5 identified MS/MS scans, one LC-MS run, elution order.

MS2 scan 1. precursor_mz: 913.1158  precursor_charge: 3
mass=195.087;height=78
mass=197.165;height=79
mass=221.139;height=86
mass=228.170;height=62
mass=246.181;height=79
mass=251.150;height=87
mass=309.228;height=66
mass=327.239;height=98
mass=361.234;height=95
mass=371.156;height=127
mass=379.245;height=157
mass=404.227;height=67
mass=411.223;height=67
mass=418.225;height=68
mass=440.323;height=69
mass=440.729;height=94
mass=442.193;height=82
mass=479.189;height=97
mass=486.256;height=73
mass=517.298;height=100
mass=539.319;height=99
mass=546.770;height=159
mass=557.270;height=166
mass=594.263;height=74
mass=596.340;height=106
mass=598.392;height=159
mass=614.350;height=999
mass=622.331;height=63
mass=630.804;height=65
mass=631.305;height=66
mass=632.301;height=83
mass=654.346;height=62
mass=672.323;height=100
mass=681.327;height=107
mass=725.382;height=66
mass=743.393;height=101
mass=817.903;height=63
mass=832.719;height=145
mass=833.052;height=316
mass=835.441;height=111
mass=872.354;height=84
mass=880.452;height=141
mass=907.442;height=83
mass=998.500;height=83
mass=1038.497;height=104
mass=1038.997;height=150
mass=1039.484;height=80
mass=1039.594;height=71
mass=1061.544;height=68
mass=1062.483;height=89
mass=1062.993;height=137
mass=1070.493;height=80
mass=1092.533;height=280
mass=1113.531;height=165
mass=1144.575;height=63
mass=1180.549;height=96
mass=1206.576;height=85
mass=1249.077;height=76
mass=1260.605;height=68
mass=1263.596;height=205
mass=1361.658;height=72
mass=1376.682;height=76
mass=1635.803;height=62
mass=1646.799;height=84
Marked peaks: 246.181: y_2 | 517.298: y_5 | 614.350: y_6 | 743.393: y_7 | 880.452: y_8 | 440.729: y_8²⁺ | 1092.533: y_10 | 546.770: y_10²⁺ | 1206.576: y_11 | 1263.596: y_12 | 632.301: y_12²⁺ | 1376.682: y_13 | 832.719: y_23³⁺ | 379.245: b_3 | 622.331: b_6 | 835.441: b_8 | 418.225: b_8²⁺ | 998.500: b_9 | 1113.531: b_10 | 557.270: b_10²⁺ | 1260.605: b_11 | 630.804: b_11²⁺ | 1361.658: b_12 | 681.327: b_12²⁺ | 1062.483: b_19²⁺ | 596.340: y_6-H2O | 725.382: y_7-H2O | 361.234: b_3-H2O | 672.323: b_12-H2O²⁺ | 907.442: prec-NH3³⁺ | 195.087: int HG | 251.150: int IH | 479.189: int PDHE | 631.305: b_11²⁺ M+1 | 833.052: y_23³⁺ M+1 | 1062.993: b_19²⁺ M+1
Hits: {"KIHGADNVYDFTLGNPDHEPPSSVK": 0.99}
Mass error: +4.1 ppm
Explained intensity: 68%
From protein: Aminotransferase (Cthe_0580, A3DCY7)
Species: Acetivibrio thermocellus
Looks chimeric with: KVVISAPSADAPM[+15.9949]FVM[+15.9949]GVNHDKYTK [z=3] - 228.170: b_2 | 327.239: b_3 | 411.223: y_3 | 440.323: b_4 | 539.319: y_4 | 598.392: b_6 | 654.346: y_5 | 1061.544: y_9

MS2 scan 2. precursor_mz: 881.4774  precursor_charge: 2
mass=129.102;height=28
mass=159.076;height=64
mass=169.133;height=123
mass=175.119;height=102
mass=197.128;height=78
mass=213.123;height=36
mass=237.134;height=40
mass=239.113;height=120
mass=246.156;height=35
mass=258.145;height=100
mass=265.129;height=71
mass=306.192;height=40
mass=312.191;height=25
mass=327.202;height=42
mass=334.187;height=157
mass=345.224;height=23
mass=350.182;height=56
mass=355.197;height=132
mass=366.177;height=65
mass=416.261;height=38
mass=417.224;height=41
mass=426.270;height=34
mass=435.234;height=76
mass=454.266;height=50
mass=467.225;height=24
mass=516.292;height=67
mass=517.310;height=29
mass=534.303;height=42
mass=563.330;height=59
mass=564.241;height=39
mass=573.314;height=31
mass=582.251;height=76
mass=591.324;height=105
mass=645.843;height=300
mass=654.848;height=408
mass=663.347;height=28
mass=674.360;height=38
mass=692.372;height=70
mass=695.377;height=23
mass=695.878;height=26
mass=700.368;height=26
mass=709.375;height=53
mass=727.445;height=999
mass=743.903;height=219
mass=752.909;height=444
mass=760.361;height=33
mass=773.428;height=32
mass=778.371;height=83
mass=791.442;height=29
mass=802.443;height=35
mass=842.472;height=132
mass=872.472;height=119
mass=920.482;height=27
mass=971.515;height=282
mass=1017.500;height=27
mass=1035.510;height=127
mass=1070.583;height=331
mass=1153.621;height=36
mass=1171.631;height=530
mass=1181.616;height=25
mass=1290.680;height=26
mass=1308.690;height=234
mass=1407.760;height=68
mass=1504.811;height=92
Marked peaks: 175.119: y_1 | 246.156: y_2 | 345.224: y_3 | 416.261: y_4 | 517.310: y_5 | 727.445: y_7 | 842.472: y_8 | 971.515: y_9 | 1070.583: y_10 | 1171.631: y_11 | 1308.690: y_12 | 654.848: y_12²⁺ | 1407.760: y_13 | 1504.811: y_14 | 752.909: y_14²⁺ | 802.443: y_15²⁺ | 159.076: b_2 | 258.145: b_3 | 355.197: b_4 | 454.266: b_5 | 591.324: b_6 | 692.372: b_7 | 791.442: b_8 | 920.482: b_9 | 1035.510: b_10 | 709.375: b_14²⁺ | 1153.621: y_11-H2O | 1290.680: y_12-H2O | 645.843: y_12-H2O²⁺ | 695.377: y_13-H2O²⁺ | 743.903: y_14-H2O²⁺ | 573.314: b_6-H2O | 674.360: b_7-H2O | 773.428: b_8-H2O | 1017.500: b_10-H2O | 700.368: b_14-H2O²⁺ | 327.202: a_4 | 426.270: a_5 | 563.330: a_6 | 872.472: prec-H2O²⁺ | 169.133: int VP-CO | 197.128: int VP | 237.134: int VH | 239.113: int HT | 312.191: int PLT | 334.187: int PVH | 435.234: int PVHT | 467.225: int HTVE | 534.303: int PVHTV | 663.347: int PVHTVE | 695.878: y_13-H2O²⁺ M+1
Hits: {"TGVPVHTVEDPLTAVAR": 0.99}
Mass error: -1.0 ppm
Explained intensity: 91%
From protein: Cell shape-determining protein MreB (mreB, B5Y7Z0)
Species: Coprothermobacter proteolyticus

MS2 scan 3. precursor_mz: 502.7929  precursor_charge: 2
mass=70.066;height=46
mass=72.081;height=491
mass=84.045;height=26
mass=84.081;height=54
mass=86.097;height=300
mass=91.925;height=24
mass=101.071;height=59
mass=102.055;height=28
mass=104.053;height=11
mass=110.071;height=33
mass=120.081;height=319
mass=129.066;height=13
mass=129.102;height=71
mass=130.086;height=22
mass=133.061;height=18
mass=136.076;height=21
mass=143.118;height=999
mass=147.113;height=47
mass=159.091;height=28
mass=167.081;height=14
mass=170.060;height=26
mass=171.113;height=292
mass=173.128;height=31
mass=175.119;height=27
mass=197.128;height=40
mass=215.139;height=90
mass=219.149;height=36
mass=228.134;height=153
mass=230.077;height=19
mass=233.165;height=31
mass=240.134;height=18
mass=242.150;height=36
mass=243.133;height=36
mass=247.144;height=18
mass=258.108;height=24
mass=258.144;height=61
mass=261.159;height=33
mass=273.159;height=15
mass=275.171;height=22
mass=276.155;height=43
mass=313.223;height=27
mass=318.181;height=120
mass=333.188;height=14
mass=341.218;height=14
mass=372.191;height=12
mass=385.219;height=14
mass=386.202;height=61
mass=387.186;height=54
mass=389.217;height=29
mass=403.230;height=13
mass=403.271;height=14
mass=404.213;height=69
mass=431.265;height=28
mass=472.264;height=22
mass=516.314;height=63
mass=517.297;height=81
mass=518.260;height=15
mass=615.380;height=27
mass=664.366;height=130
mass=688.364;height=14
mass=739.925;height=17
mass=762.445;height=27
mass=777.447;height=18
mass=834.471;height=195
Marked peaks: 147.113: y_1 | 276.155: y_2 | 404.213: y_3 | 517.297: y_4 | 664.366: y_5 | 777.447: y_6 | 834.471: y_7 | 171.113: b_2 | 228.134: b_3 | 341.218: b_4 | 129.102: y_1-H2O | 130.086: y_1-NH3 | 258.144: y_2-H2O | 386.202: y_3-H2O | 387.186: y_3-NH3 | 143.118: a_2 | 313.223: a_4 | 233.165: int LF-CO | 242.150: int LQ | 258.108: int QE | 261.159: int LF | 318.181: int GLF | 389.217: int FLQ | 431.265: int GLFL | 518.260: int FLQE | 72.081: imm(V) | 84.045: imm(E-H2O) | 84.081: imm(K-NH3) | 86.097: imm(L/I) | 101.071: imm(Q) | 102.055: imm(E) | 120.081: imm(F)
Hits: {"AVGLFLQEK": 0.99}
Mass error: +1.0 ppm
Explained intensity: 83%
From protein: 1-deoxy-D-xylulose 5-phosphate reductoisomerase (dxr, A3DE52)
Species: Acetivibrio thermocellus

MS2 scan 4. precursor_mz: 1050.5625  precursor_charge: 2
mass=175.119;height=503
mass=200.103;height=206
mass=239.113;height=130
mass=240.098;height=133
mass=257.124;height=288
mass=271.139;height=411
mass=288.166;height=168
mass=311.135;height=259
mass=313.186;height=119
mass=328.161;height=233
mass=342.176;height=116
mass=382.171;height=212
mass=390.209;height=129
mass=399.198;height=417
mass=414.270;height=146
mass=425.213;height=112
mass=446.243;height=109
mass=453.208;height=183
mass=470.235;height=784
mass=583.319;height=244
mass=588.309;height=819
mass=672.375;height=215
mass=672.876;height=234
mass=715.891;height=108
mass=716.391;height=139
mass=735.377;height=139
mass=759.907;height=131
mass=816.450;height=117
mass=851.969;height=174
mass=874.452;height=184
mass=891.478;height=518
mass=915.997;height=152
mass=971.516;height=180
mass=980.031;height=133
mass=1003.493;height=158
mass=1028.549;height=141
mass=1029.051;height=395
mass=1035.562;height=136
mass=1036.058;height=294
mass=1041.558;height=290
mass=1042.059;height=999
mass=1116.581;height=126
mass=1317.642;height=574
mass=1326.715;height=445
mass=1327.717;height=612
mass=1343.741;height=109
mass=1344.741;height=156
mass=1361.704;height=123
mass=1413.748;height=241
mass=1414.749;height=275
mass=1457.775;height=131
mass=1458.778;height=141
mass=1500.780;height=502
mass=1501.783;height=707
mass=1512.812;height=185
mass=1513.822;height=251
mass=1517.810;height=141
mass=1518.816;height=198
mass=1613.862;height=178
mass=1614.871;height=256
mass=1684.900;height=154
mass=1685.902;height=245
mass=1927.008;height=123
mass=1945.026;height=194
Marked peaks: 175.119: y_1 | 390.209: y_4 | 588.309: y_6 | 891.478: y_8 | 1343.741: y_12 | 672.375: y_12²⁺ | 715.891: y_13²⁺ | 1517.810: y_14 | 271.139: b_3 | 399.198: b_4 | 470.235: b_5 | 583.319: b_6 | 1512.812: b_14 | 874.452: y_8-NH3 | 1003.493: y_9-NH3 | 1116.581: y_10-NH3 | 1326.715: y_12-NH3 | 1413.748: y_13-NH3 | 1500.780: y_14-NH3 | 1613.862: y_15-NH3 | 1684.900: y_16-NH3 | 382.171: b_4-NH3 | 453.208: b_5-NH3 | 1041.558: prec-H2O²⁺ | 200.103: int AQ | 257.124: int QQ | 313.186: int QAI | 328.161: int AQQ | 672.876: y_12²⁺ M+1 | 716.391: y_13²⁺ M+1 | 1327.717: y_12-NH3 M+1 | 1344.741: y_12 M+1 | 1414.749: y_13-NH3 M+1 | 1501.783: y_14-NH3 M+1 | 1513.822: b_14 M+1 | 1518.816: y_14 M+1 | 1614.871: y_15-NH3 M+1 | 1685.902: y_16-NH3 M+1
Hits: {"AAQQAISSPLLEFRPTGASR": 0.99}
Mass error: -0.9 ppm
Explained intensity: 67%
From protein: Cell division protein FtsZ (ftsZ, B5Y8D3)
Species: Coprothermobacter proteolyticus

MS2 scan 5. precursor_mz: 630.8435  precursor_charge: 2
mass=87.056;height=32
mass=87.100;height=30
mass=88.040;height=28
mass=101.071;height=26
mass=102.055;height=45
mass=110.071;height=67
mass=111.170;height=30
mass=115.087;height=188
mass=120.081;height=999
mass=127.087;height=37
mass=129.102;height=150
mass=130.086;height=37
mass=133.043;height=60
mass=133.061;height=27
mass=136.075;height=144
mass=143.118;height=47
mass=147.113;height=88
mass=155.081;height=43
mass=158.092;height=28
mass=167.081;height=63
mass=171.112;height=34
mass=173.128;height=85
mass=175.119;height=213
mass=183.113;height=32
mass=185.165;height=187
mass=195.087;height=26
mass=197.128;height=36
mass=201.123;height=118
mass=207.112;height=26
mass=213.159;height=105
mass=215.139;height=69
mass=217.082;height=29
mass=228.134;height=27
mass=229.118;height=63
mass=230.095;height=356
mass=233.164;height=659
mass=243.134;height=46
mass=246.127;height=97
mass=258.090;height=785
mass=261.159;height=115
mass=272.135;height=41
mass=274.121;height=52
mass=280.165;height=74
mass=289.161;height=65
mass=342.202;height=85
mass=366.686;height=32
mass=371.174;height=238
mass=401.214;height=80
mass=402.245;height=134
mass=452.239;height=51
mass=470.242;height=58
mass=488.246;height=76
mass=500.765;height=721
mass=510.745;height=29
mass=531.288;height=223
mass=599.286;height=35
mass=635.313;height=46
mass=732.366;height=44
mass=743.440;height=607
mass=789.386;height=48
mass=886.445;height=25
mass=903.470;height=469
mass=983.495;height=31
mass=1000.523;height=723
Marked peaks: 175.119: y_1 | 289.161: y_2 | 402.245: y_3 | 531.288: y_4 | 743.440: y_6 | 903.470: y_7 | 452.239: y_7²⁺ | 1000.523: y_8 | 500.765: y_8²⁺ | 261.159: b_2 | 158.092: y_1-NH3 | 272.135: y_2-NH3 | 886.445: y_7-NH3 | 983.495: y_8-NH3 | 233.164: a_2 | 185.165: int IV-CO | 201.123: int VE-CO | 213.159: int IV | 215.139: int EL-CO | 228.134: int LN | 229.118: int VE | 230.095: int PC[+57.0215]-CO | 243.134: int EL | 246.127: int C[+57.0215]I-CO | 258.090: int PC[+57.0215] | 274.121: int C[+57.0215]I | 342.202: int IVE | 371.174: int LPC[+57.0215] | 470.242: int PC[+57.0215]IV | 599.286: int PC[+57.0215]IVE | 87.056: imm(N) | 102.055: imm(E) | 120.081: imm(F) | 133.043: imm(C(cam))
Hits: {"FLPC[+57.0215]IVELNR": 0.99}
Mass error: +2.2 ppm
Explained intensity: 82%
From protein: Oxidoreductase domain protein (Cthe_2822, A3DJ92)
Species: Acetivibrio thermocellus

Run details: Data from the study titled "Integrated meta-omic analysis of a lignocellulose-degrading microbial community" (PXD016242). The sample: organism: SEM1b microbial consortium (Ruminiclostridium thermocellum, Coprothermobacter proteolyticus, Methanothermobacter thermautotrophicus and others); material: cells from culture; medium: spruce cellulose medium; time: 13 h. Digestion was done with trypsin. Which instrument and fragmentation? Q Exactive and HCD.